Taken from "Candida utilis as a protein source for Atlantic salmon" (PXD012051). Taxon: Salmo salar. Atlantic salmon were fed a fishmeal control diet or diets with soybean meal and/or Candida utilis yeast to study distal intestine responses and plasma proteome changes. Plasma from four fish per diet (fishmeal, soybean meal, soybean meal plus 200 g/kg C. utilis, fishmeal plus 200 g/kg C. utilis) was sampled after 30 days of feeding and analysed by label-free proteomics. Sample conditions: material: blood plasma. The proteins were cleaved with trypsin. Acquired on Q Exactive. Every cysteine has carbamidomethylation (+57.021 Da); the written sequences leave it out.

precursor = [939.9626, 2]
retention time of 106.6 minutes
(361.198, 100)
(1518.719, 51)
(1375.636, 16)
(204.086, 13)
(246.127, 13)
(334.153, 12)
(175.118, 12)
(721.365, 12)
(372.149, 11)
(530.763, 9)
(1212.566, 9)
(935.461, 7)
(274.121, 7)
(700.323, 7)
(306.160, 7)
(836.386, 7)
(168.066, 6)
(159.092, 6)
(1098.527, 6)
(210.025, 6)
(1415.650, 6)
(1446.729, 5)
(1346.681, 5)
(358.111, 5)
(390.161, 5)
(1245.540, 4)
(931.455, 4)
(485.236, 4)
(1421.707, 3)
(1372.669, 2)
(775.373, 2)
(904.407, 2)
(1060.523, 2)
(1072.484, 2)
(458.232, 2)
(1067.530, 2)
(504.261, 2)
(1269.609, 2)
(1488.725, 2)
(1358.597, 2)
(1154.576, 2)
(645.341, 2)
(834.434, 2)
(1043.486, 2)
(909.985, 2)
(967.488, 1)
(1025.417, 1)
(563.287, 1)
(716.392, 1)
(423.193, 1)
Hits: {"FWIGLSDRELEGDWR": 0.99}
Chemical formula: C86H123N23O25
Precursor error: +2.4 ppm
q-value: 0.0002
Observed mass: 1877.911 Da
Fragment assignments:
159.092  Imm-W
175.118  y1
306.160  a2
334.153  b2
361.198  y2
504.261  b4
530.763  y8++
775.373  y6
904.407  y7
931.455  precursor-NH3++
1043.486  y8-NH3
1060.523  y8
1245.540  y10-NH3
1346.681  b11
1375.636  y11
1415.650  y12-NH3
1518.719  b13